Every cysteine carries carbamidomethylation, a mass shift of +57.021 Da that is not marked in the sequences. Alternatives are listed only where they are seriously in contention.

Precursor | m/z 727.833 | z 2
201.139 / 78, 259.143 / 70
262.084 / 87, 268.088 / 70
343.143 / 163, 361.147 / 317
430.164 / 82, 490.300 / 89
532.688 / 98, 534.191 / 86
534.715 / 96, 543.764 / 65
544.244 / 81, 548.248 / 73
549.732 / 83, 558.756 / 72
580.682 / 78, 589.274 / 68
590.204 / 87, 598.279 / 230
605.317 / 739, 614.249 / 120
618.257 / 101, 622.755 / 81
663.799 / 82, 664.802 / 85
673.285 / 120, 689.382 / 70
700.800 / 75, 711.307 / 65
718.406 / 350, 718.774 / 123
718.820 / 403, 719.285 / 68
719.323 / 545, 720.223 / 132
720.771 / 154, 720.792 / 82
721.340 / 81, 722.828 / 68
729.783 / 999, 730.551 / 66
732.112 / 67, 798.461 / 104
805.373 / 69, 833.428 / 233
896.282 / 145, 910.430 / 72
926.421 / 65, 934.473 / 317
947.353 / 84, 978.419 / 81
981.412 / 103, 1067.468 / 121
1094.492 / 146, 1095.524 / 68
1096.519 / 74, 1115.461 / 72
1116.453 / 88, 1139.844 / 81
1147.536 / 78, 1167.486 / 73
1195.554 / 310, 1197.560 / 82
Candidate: QMTCTDIN[+0.9840]TLTR [probable, 90%]
PTMs: deamidation on N8 | Elemental formula: C57H99N17O23S2 | Calculated monoisotopic mass: 1453.6541 Da | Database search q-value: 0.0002
Identified fragments:
201.139 / 78 (unknown), 259.143 / 70 (y2-NH3)
262.084 / 87 (internal-TC), 268.088 / 70 (unknown)
343.143 / 163 (b3-H2O), 361.147 / 317 (b3)
430.164 / 82 (unknown), 490.300 / 89 (y4)
532.688 / 98 (unknown), 534.191 / 86 (unknown)
534.715 / 96 (unknown), 543.764 / 65 (unknown)
544.244 / 81 (unknown), 548.248 / 73 (unknown)
549.732 / 83 (unknown), 558.756 / 72 (unknown)
580.682 / 78 (unknown), 589.274 / 68 (y10-H2O 2+)
590.204 / 87 (unknown), 598.279 / 230 (y10 2+)
605.317 / 739 (y5), 614.249 / 120 (unknown)
618.257 / 101 (unknown), 622.755 / 81 (unknown)
663.799 / 82 (y11 2+), 664.802 / 85 (unknown)
673.285 / 120 (unknown), 689.382 / 70 (unknown)
700.800 / 75 (unknown), 711.307 / 65 (unknown)
718.406 / 350 (y6), 718.774 / 123 (unknown)
718.820 / 403 (precursor-H2O 2+), 719.285 / 68 (unknown)
719.323 / 545 (precursor-NH3 2+), 720.223 / 132 (b6-NH3)
720.771 / 154 (unknown), 720.792 / 82 (unknown)
721.340 / 81 (unknown), 722.828 / 68 (unknown)
729.783 / 999 (unknown), 730.551 / 66 (unknown)
732.112 / 67 (unknown), 798.461 / 104 (unknown)
805.373 / 69 (unknown), 833.428 / 233 (y7)
896.282 / 145 (unknown), 910.430 / 72 (unknown)
926.421 / 65 (unknown), 934.473 / 317 (y8)
947.353 / 84 (b8-H2O), 978.419 / 81 (unknown)
981.412 / 103 (unknown), 1067.468 / 121 (unknown)
1094.492 / 146 (y9), 1095.524 / 68 (unknown)
1096.519 / 74 (unknown), 1115.461 / 72 (unknown)
1116.453 / 88 (unknown), 1139.844 / 81 (unknown)
1147.536 / 78 (unknown), 1167.486 / 73 (unknown)
1195.554 / 310 (y10), 1197.560 / 82 (unknown)

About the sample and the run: Experimental condition: organism: Macaca fascicularis; material: sperm. Protease: trypsin. These spectra were measured on timsTOF Pro.